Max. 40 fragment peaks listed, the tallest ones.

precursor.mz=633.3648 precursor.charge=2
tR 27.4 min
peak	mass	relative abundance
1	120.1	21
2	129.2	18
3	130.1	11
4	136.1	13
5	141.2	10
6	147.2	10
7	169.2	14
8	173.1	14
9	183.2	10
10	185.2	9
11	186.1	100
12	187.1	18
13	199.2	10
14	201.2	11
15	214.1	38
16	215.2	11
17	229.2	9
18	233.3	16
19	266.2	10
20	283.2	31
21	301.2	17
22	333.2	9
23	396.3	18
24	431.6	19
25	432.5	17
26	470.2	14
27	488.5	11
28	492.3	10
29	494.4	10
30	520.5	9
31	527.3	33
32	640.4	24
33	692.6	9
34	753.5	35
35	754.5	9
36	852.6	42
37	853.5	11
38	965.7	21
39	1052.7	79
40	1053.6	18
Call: NVSIVLLGHADK
Est. probability: 99%
Also possible: none
Mods: none | Elemental formula: C56H96N16O17 | Monoisotopic mass: 1264.7139 Da | Error: +0.9 ppm | Matched intensity: 66% | Backbone bonds with an ion: 9 of 11 | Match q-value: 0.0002 | Source protein: Outer membrane protein A (ompA, P57414) | Protein positions: 262-273 | Residues whose order the peaks leave open: N1-V2, A10-D11
Fragment assignments: 147.2 y1; 333.2 y3; 470.2 y4; 527.3 y5; 640.4 y6; 753.5 y7; 852.6 y8; 965.7 y9; 1052.7 y10; 214.1 b2; 301.2 b3; 129.2 y1-H2O; 283.2 b3-H2O; 396.3 b4-H2O; 186.1 a2; 754.5 y7 iso1; 853.5 y8 iso1; 1053.6 y10 iso1

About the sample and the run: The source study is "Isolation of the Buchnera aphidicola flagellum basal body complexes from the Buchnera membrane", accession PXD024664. Source organism: Buchnera aphidicola str. APS (Acyrthosiphon pisum). Conditions of this sample: strain: APS (symbiont of Acyrthosiphon pisum); material: Buchnera cells isolated from pea aphids; host: Acyrthosiphon pisum line LSR1, 4th instar. The digesting enzyme was trypsin. For these measurements the instrument was Orbitrap Fusion. Fragment tolerance: 0.5 m/z.